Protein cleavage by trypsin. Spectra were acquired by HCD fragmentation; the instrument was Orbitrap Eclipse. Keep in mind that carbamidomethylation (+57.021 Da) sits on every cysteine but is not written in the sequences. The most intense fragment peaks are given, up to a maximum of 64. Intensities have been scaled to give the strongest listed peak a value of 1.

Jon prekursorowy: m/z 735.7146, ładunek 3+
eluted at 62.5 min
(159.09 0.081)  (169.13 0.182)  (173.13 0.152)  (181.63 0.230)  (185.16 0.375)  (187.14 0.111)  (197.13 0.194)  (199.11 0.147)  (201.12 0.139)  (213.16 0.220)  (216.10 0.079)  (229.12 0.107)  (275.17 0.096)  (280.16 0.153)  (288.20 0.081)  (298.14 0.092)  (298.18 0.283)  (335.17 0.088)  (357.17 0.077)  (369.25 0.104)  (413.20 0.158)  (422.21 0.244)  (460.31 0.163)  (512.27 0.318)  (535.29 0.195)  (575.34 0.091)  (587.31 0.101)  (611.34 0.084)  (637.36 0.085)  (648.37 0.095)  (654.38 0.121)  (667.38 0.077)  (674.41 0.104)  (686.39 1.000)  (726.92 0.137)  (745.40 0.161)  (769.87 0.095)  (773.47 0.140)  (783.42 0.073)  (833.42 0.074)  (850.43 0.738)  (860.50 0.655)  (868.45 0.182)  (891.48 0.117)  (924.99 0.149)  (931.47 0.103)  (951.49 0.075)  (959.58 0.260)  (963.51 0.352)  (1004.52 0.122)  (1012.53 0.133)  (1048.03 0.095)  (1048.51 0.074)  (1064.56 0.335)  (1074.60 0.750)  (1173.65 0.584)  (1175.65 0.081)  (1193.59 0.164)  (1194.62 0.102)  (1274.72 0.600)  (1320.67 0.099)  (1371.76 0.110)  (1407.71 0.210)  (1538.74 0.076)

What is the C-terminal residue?
Residue: lysine (K).

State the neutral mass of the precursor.
2204.122 Da [(m/z − 1.00728) × 3].

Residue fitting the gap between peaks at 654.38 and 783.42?
The gap equals 129.04 and corresponds to glutamate (E), which has a residue mass of 129.04.

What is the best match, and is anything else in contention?
LVLDNVETQETIDSLISGMK
Posterior probability: 0.99
Close rivals: none in contention

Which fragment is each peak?
335.17 is y3, 422.21 is y4, 535.29 is y5, 648.37 is y6, 850.43 is y8, 963.51 is y9, 1064.56 is y10, 1193.59 is y11, 213.16 is b2, 654.38 is b6, 783.42 is b7, 1012.53 is b9, 637.36 is b6-NH3, 185.16 is a2

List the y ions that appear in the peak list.
y3, y4, y5, y6, y8, y9, y10 and y11.

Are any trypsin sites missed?
None were missed.

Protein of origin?
Nucleoporin NUP145 (NUP145, P49687), residues 1228 to 1247.